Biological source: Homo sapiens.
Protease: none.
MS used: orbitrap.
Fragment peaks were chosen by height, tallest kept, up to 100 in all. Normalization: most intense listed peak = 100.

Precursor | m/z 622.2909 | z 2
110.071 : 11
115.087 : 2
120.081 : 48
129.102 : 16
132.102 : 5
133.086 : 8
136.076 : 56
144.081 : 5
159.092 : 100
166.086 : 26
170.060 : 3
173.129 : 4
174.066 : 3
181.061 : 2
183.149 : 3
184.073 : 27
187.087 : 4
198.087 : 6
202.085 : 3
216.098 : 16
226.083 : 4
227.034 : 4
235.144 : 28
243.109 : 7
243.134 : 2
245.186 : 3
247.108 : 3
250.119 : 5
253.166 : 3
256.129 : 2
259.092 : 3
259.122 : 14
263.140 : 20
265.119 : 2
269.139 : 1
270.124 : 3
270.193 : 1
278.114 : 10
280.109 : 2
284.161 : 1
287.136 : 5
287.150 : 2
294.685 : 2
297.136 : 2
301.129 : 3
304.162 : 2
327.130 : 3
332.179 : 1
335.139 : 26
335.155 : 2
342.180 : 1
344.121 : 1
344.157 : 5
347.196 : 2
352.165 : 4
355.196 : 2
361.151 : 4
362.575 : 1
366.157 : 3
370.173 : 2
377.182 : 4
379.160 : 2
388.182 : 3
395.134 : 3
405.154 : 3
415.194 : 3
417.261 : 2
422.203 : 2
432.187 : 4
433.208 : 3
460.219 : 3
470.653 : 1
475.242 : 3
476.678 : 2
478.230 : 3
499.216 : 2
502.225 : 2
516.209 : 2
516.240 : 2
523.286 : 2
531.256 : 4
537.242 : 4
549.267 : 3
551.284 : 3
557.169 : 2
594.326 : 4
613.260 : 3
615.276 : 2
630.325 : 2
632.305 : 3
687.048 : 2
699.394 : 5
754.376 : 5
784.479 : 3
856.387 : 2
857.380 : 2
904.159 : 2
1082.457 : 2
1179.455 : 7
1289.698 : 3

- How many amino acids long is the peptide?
  10 amino acid residues.

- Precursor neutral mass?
  M = (m/z − 1.00728) × 2 = 1242.567 Da.

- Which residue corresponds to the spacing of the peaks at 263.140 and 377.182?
  The interval measures 114.042 and matches asparagine (N), residue mass 114.043.

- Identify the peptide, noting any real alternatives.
  VYNTATNQWF (99%)

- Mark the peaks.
  166.086 y1+, 352.165 y2+, 263.140 b2+, 377.182 b3+, 478.230 b4+, 549.267 b5+, 460.219 b4-H2O+, 531.256 b5-H2O+, 632.305 b6-H2O+, 235.144 a2+, 198.087 internal NT-H2O, 216.098 internal NT, 243.109 internal NQ, 250.119 internal YN-CO, 278.114 internal YN, 287.136 internal NTA, 344.157 internal TNQ, 361.151 internal YNT-H2O, 379.160 internal YNT, 388.182 internal NTAT, 415.194 internal ATNQ, 120.081 imm(F), 136.076 imm(Y), 159.092 imm(W)

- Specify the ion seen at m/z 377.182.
  m/z: 377.182 | Ion: b3+ | Description: the first 3 residues (VYN), charge 1+

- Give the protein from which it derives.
  Host cell factor 1 (HCFC1, P51610), residues 61 to 70; the same sequence is also encoded elsewhere (other genes: 1).